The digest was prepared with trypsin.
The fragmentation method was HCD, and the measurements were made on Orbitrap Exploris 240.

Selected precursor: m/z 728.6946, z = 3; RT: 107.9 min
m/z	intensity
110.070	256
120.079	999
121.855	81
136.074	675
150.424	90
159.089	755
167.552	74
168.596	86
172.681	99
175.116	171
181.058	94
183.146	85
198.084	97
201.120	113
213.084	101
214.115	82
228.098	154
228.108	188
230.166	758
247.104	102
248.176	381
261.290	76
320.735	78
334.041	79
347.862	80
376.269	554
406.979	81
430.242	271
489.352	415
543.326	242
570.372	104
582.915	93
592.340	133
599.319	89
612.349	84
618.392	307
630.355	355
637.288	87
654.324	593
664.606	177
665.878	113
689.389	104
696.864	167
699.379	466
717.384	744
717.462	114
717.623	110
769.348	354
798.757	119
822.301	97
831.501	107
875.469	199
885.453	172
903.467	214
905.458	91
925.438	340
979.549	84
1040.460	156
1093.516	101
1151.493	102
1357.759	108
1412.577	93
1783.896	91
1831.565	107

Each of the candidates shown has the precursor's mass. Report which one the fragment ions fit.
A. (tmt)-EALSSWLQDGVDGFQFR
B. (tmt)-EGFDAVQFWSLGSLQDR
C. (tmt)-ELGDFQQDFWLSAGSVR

Choice A ((tmt)-EALSSWLQDGVDGFQFR). Counting the matched b and y ions gives 10 for A, 2 for B and 3 for C.

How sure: almost certain, 99%
Explained peaks: 120.079 F immonium, 230.166 tag ion, 159.089 W immonium, 717.384 b5+, 654.324 y5+, 699.379 b5-H2O+, 630.355 b4+, 769.348 y6+, 925.438 y8+, 430.242 b2+, 543.326 b3+, 903.467 b6+, 875.469 a6+, 885.453 b6-H2O+, 175.116 y1+, 1040.460 y9+, 201.120 internal LS, 689.389 a5+, 1151.493 y10-NH3+, 612.349 b4-H2O+